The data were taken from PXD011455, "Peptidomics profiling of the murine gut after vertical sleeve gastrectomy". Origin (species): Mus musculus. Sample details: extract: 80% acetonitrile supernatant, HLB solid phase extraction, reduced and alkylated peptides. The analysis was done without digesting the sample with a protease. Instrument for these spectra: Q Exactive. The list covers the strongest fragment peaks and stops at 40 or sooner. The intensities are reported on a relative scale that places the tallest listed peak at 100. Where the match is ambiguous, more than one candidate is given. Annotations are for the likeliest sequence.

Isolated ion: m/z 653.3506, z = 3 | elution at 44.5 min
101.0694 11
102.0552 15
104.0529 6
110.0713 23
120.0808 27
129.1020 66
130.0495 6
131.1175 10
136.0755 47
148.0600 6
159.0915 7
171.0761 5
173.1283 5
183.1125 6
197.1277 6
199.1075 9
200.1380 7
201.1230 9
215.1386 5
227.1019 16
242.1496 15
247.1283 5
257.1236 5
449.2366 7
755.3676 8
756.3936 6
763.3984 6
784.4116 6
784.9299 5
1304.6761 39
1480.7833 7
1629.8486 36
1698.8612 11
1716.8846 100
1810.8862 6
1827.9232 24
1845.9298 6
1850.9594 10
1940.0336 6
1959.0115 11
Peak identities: imm(Q) (101.07) | imm(E) (102.06) | imm(M) (104.05) | b(2) (242.15) | y(14) (1629.85) | y(15)-H2O (1698.86) | y(15) (1716.88) | y(16)-NH3 (1827.92)
Leading candidate: IQSPEDLEKLKKDGNLM (60%); alternatively something else (40%)
Neutral mass: 1957.030 Da